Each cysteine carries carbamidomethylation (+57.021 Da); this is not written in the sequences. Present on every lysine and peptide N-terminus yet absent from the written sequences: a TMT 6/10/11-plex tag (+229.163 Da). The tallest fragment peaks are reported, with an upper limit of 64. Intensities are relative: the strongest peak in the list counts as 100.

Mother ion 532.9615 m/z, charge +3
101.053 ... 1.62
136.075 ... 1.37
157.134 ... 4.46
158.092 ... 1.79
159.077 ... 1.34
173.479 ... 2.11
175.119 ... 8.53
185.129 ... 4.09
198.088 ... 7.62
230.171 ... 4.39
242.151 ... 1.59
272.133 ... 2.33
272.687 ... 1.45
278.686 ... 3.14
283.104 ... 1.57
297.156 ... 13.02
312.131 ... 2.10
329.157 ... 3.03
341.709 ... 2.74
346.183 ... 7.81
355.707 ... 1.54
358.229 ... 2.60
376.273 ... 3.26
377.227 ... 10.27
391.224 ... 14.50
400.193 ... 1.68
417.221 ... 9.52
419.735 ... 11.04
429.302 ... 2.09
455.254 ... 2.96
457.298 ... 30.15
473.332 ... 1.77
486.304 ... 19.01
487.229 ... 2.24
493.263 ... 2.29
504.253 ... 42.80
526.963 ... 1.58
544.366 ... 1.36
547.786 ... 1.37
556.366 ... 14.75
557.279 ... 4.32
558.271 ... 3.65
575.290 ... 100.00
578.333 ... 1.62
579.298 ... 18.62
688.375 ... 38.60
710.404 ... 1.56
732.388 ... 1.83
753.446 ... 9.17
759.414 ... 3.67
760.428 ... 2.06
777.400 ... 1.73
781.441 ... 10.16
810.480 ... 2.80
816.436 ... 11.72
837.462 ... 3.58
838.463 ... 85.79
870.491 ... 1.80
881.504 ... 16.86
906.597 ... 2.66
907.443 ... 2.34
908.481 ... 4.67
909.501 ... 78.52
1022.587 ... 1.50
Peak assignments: internal AI-CO = 157.13 | y1-NH3 = 158.09 | internal AS = 159.08 | y1 = 175.12 | internal AI = 185.13 | cleaved tag = 230.17 | internal GAI = 242.15 | y2-NH3 = 272.13 | internal N[-17.0265]GAG = 283.10 | y3-NH3 = 329.16 | y3 = 346.18 | b2 = 358.23 | y4-NH3 = 400.19 | y4 = 417.22 | a3 = 429.30 | b3 = 457.30 | y5-NH3 = 487.23 | y5 = 504.25 | b4 = 556.37 | y6-H2O = 557.28 | y6 = 575.29 | y7 = 688.38 | b6 = 710.40 | a7 = 753.45 | y8 = 759.41 | b7 = 781.44 | y9 = 816.44 | b8 = 838.46 | a9 = 881.50 | b9 = 909.50 | b10 = 1022.59
Potential peptides: {"AGVVN[-17.0265]GAGAIASAGNR": 0.75}
Neutral mass: 1595.863 Da

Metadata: Taxon: Chlamydomonas reinhardtii. Experimental condition: material: extracellular vesicles from culture medium. Proteins were digested with trypsin. Instrument used: Orbitrap Fusion. Fragmentation used: HCD.